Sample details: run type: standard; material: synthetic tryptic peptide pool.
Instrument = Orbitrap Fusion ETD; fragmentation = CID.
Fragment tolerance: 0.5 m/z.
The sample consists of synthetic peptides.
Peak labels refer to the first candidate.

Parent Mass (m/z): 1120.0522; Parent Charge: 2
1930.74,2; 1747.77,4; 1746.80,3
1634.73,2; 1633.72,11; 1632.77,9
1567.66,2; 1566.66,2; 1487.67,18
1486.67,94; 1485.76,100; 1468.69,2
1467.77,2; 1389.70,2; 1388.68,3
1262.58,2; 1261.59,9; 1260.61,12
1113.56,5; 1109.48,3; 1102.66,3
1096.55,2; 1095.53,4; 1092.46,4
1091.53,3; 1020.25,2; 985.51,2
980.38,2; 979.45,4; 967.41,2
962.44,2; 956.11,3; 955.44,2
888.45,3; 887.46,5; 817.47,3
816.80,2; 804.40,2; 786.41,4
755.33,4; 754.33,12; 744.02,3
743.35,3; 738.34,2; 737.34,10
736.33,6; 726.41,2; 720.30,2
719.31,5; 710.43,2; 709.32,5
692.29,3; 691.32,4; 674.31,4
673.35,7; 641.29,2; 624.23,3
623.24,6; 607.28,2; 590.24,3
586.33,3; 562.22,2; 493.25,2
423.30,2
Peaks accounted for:
  423.30 y_3+ +LYK
  586.33 y_4+ +Y
  673.35 y_5+ +S
  786.41 y_6+ +L
  887.46 y_7+ +T
  1113.56 y_9+ +PE
  1260.61 y_10+ +F
  1388.68 y_11+ +Q
  1485.76 y_12+ +P
  743.35 y_12++
  1632.77 y_13+ +F
  816.80 y_13++
  1746.80 y_14+ +N
  955.44 y_15++ +Y
  493.25 b_4+
  607.28 b_5+ +N
  754.33 b_6+ +F
  979.45 b_8+ +PQ
  1566.66 b_13+
  1095.53 y_9-H2O+
  1467.77 y_12-H2O+
  1468.69 y_12-NH3+
  590.24 b_5-NH3+
  736.33 b_6-H2O+
  737.34 b_6-NH3+
  962.44 b_8-NH3+
  1109.48 b_9-NH3+
  674.31 y_5+ isotope
  738.34 b_6-NH3+ isotope
  755.33 b_6+ isotope
  888.45 y_7+ isotope
  980.38 b_8+ isotope
  1261.59 y_10+ isotope
  1389.70 y_11+ isotope
  1486.67 y_12+ isotope
  1633.72 y_13+ isotope
What it could be:
* LSEYNFPQFPETLSYLYK (prob. 99%)
PTMs: none; Formula: C108H151N21O31; Bonds covered: 12 of 17; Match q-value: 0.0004; Measured neutral mass: 2238.090 Da; Termini: one end was not made by the enzyme; Order not shown by the fragments: L1-E3, P10-E11, L16-K18